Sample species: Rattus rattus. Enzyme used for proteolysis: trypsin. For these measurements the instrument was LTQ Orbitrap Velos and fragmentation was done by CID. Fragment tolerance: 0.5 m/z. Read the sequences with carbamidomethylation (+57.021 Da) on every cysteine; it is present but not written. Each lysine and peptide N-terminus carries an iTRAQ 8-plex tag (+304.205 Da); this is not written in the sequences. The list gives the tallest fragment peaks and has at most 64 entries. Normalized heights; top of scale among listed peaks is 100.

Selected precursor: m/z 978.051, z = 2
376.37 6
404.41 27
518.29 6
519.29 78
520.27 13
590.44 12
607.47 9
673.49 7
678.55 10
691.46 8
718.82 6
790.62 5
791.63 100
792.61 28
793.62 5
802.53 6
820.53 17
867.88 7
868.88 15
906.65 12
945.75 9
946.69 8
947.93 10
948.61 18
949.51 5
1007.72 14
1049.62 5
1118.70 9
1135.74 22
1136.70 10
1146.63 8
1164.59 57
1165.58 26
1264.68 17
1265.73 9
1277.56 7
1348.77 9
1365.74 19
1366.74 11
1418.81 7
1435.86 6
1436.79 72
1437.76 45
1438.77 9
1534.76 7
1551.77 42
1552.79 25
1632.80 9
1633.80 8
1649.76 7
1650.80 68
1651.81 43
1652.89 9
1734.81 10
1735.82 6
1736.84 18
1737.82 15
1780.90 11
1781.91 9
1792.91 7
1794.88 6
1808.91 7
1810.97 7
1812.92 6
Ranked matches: {"VDATEQTDLAKR": "99%"}
Chemical formula: C69[13C]14H143N23[15N]2O28 | Intensity explained: 69% | Bonds covered: 10 of 11 | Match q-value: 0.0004 | Source protein: Protein disulfide-isomerase A4 (Pdia4, P38659) | Protein positions: 233-244
Assigned peaks: 607.47 y2+; 678.55 y3+; 791.63 y4+; 906.65 y5+; 1007.72 y6+; 1135.74 y7+; 1264.68 y8+; 1365.74 y9+; 1436.79 y10+; 1551.77 y11+; 404.41 b1+; 519.29 b2+; 590.44 b3+; 691.46 b4+; 820.53 b5+; 948.61 b6+; 1049.62 b7+; 1164.59 b8+; 1348.77 b10+; 1118.70 y7-NH3+; 1418.81 y10-H2O+; 673.49 b4-H2O+; 802.53 b5-H2O+; 1146.63 b8-H2O+; 376.37 a1+; 520.27 b2+ iso1; 792.61 y4+ iso1; 949.51 b6+ iso1; 1136.70 y7+ iso1; 1165.58 b8+ iso1; 1265.73 y8+ iso1; 1366.74 y9+ iso1; 1437.76 y10+ iso1; 1552.79 y11+ iso1